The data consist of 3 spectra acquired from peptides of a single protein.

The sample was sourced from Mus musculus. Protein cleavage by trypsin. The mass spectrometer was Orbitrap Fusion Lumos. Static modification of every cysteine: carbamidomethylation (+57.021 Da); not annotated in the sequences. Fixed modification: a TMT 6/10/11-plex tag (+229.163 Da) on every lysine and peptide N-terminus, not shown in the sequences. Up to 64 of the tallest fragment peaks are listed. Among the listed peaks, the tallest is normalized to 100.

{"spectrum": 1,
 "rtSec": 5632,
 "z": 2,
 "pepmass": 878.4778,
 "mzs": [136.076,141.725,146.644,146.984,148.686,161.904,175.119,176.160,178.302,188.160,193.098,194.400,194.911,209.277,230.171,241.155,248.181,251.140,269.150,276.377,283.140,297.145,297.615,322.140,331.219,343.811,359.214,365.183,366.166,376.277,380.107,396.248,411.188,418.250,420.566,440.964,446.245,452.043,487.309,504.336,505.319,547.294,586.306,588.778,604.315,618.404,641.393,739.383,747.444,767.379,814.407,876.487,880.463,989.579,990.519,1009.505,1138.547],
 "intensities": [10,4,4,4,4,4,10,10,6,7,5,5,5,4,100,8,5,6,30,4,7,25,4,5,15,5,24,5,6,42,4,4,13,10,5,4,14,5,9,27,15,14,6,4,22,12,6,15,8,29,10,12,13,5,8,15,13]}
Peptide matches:
#1 ESTGYLEELEK - 99%
Fragment annotation:
* 376.277 = y1
* 505.319 = y2
* 618.404 = y3
* 747.444 = y4
* 876.487 = y5
* 989.579 = y6
* 359.214 = b1
* 446.245 = b2
* 547.294 = b3
* 604.315 = b4
* 767.379 = b5
* 880.463 = b6
* 1009.505 = b7
* 1138.547 = b8
* 487.309 = y2-H2O
* 586.306 = b4-H2O
* 331.219 = a1
* 418.250 = a2
* 739.383 = a5
* 322.140 = internal-TGY
* 136.076 = imm. Y
* 230.171 = whole tag

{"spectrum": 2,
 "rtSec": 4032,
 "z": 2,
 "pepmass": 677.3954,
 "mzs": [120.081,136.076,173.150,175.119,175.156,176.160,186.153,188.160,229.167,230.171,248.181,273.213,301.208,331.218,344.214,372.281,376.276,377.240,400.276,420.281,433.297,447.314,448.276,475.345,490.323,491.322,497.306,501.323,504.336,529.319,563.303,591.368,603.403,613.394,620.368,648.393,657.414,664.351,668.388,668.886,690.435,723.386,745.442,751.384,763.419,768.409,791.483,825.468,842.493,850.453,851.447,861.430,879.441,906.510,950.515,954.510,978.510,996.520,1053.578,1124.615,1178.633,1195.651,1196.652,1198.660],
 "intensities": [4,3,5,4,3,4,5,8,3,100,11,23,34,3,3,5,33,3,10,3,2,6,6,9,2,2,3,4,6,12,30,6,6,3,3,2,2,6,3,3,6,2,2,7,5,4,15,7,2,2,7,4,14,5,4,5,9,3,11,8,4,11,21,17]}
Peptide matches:
#1 AVEFSSGAK - 99%
Fragment annotation:
* 376.276 = y1
* 447.314 = y2
* 504.336 = y3
* 591.368 = y4
* 825.468 = y6
* 954.510 = y7
* 1053.578 = y8
* 301.208 = b1
* 400.276 = b2
* 529.319 = b3
* 763.419 = b5
* 850.453 = b6
* 978.510 = b8
* 273.213 = a1
* 372.281 = a2
* 501.323 = a3
* 950.515 = a8
* 668.388 = precursor-H2O++
* 668.886 = precursor-NH3++
* 120.081 = imm. F
* 230.171 = whole tag

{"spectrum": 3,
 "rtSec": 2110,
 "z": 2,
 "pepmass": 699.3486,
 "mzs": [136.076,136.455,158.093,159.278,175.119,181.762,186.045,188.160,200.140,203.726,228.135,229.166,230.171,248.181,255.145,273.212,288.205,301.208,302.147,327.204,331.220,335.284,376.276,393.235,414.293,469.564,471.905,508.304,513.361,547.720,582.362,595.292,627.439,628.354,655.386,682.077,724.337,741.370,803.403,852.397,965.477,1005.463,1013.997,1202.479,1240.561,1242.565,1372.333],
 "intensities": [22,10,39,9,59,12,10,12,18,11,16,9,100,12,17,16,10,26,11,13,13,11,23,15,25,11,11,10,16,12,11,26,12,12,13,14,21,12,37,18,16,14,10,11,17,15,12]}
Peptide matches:
#1 YSDEQLNSGR - 99%
Fragment annotation:
* 175.119 = y1
* 803.403 = y7
* 1005.463 = y9
* 393.235 = b1
* 595.292 = b3
* 724.337 = b4
* 852.397 = b5
* 965.477 = b6
* 158.093 = y1-NH3
* 302.147 = y3-NH3
* 136.076 = imm. Y
* 230.171 = whole tag

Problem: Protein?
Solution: Adenomatous polyposis coli protein (Apc, Q61315).